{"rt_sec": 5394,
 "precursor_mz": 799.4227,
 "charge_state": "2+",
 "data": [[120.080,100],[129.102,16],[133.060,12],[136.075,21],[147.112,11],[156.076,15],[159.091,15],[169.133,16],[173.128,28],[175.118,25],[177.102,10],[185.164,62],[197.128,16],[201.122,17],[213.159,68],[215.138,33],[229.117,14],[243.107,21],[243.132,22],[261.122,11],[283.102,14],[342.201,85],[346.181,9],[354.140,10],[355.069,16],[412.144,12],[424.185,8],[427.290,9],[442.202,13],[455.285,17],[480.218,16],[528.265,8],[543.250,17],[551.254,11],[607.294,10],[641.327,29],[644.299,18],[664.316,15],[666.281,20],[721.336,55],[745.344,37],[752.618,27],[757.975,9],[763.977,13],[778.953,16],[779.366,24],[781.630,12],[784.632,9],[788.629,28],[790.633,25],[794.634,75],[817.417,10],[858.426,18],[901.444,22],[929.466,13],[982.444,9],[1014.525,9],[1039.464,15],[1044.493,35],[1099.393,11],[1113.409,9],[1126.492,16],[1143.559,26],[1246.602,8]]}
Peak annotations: 156.08: y1 | 185.16: a2 | 213.16: b2 | 243.11: y2 | 342.20: b3 | 354.14: y3-NH3 | 427.29: a4 | 442.20: y4 | 455.29: b4 | 543.25: y5 | 644.30: y6 | 745.34: y7 | 858.43: y8 | 929.47: y9 | 1044.49: y10 | 1143.56: y11
Ranked matches:
1) IVEIVDAITTTAQSH (confident)
Modifications: none
Formula: C69H116N18O25
Theoretical neutral mass: 1596.8359 Da
Error: -3.2 ppm
Bonds covered: 12 of 14
Species: Mus musculus
Observed mass: 1596.831 Da
Termini: one end was not made by the enzyme

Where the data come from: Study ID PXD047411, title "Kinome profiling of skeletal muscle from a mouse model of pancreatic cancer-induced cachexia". Organism(s): Mus musculus. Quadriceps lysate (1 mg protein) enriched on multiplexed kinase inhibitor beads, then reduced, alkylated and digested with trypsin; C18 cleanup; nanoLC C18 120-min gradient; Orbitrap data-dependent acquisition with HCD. Conditions of this sample: strain: C57BL/6J; material: quadriceps muscle; extract: multiplexed kinase inhibitor bead enrichment. Proteins were cut into peptides with trypsin. Precursors were fragmented using HCD; instrument: Q Exactive HF.